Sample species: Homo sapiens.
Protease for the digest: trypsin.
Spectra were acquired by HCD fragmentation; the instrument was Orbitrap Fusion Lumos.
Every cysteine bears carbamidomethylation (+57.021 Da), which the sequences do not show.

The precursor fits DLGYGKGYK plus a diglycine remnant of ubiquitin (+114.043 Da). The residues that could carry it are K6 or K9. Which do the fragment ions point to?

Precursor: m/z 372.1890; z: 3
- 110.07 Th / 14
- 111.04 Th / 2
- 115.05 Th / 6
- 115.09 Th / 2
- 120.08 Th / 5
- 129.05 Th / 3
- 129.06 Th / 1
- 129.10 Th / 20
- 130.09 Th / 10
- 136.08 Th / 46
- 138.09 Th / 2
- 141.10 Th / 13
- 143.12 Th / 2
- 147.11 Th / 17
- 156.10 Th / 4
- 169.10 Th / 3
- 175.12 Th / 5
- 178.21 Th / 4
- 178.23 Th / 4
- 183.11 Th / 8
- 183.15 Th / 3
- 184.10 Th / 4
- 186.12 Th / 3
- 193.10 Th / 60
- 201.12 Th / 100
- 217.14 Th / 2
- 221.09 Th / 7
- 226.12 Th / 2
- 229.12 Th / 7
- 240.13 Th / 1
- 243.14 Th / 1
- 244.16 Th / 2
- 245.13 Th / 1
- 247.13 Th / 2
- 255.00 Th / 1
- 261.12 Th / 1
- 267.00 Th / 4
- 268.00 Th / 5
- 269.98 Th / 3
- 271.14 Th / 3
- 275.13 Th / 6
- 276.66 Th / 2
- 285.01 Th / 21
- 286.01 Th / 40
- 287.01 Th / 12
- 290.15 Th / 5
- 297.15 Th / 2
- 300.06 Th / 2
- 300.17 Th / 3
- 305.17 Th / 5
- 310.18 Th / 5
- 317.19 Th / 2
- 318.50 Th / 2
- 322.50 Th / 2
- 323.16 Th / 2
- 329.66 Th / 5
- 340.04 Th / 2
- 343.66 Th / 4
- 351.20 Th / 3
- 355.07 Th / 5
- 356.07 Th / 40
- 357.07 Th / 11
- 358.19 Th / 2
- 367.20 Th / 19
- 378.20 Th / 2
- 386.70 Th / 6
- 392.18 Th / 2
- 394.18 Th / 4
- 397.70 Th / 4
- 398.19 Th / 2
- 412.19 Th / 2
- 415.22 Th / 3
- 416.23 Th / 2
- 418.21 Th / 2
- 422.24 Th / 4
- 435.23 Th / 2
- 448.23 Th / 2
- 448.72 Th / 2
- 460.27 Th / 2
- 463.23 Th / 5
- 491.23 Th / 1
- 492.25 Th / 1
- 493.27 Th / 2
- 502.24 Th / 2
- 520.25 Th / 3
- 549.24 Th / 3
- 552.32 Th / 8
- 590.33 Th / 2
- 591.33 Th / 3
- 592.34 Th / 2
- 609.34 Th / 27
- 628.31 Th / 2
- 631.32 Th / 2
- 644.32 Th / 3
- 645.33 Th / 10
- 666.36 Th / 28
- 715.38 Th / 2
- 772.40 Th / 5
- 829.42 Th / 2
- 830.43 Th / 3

K6 is the site: DLGYGK[+114.0429]GYK. A modification at K6 accounts for y1 at 147.11, y2 at 310.18 and y3 at 367.20, whereas one at K9 does not.

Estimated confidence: 0.99
Marked peaks:
y1	147.11
y2	310.18
y3	367.20
y4	609.34
y4^2+	305.17
y5	666.36
y6	829.42
y6^2+	415.22
b2	229.12
y1-18	129.10
y1-17	130.09
y4-18	591.33
a2	201.12
internal-YGK[+114.0429]	463.23
internal-GYGK[+114.0429]	520.25
Imm-Y	136.08